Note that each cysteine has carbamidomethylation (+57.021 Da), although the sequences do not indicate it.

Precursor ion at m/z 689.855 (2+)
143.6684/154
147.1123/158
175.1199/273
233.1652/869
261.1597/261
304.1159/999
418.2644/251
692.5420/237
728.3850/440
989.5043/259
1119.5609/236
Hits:
#1 LFENFYFGTLK | 99%
Mods: none | Molecular formula: C69H95N13O17 | Share of listed intensity explained: 43% | Cleavages seen: 4 of 10 | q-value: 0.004 | Source protein: Activating signal cointegrator 1 complex subunit 1 (ASCC1, A0AAA9S3D4) | Protein positions: 362-372 | Protein's organism: Bos taurus | Measured neutral mass: 1377.695 Da | Order taken from the database: L1-F2, N4-F7, G8-L10
Marked peaks:
147.11 y1
418.26 y4
989.50 y8
261.16 b2
233.17 a2

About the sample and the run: In terms of species, the sample is from Bos taurus. Conditions of this sample: material: anterior pituitary; time: 21 weeks of age. Digested with trypsin. Acquired on Q Exactive HF with HCD.